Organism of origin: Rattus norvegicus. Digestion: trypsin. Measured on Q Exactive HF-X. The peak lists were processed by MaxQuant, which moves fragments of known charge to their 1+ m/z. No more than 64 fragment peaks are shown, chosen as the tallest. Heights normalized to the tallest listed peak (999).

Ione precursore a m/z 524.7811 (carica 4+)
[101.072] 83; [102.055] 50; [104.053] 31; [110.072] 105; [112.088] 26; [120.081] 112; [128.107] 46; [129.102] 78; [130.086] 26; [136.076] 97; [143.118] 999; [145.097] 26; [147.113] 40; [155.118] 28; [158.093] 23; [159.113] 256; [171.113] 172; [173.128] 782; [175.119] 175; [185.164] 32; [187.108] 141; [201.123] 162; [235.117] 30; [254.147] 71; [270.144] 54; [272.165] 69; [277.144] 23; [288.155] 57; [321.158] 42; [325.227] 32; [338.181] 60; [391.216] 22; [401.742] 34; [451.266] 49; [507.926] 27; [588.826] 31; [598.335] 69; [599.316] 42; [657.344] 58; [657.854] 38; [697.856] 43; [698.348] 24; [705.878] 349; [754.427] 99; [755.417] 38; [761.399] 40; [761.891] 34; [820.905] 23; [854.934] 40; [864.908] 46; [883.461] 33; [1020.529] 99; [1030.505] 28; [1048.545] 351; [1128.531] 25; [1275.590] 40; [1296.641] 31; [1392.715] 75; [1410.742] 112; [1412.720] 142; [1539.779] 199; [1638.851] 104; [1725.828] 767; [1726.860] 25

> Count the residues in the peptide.
Its length is 18 residues.

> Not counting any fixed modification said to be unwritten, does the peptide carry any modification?
No reportable modification.

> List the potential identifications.
GITVSVEPHRHEGVFIYR [almost certain, 99%]

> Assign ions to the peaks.
175.119 y1, 338.181 y2, 451.266 y3, 598.335 y4, 754.427 y6, 883.461 y7, 1020.529 y8, 588.826 y9 2+, 657.344 y10 2+, 1410.742 y11, 705.878 y11 2+, 1539.779 y12, 1638.851 y13, 171.113 b2, 272.165 b3, 158.093 y1-NH3, 321.158 y2-NH3, 1392.715 y11-H2O, 761.399 y12-H2O 2+, 761.891 y12-NH3 2+, 854.934 y14-NH3 2+, 254.147 b3-H2O, 143.118 a2, 159.113 VS-CO internal, 173.128 TV-CO internal, 187.108 VS internal, 201.123 TV internal, 235.117 PH internal, 270.144 TVS-H2O internal, 288.155 TVS internal, 102.055 immonium E, 110.072 immonium H, 112.088 immonium R-NH3, 120.081 immonium F, 136.076 immonium Y

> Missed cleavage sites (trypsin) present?
1 left uncut: after R10.

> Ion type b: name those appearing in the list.
b2 and b3.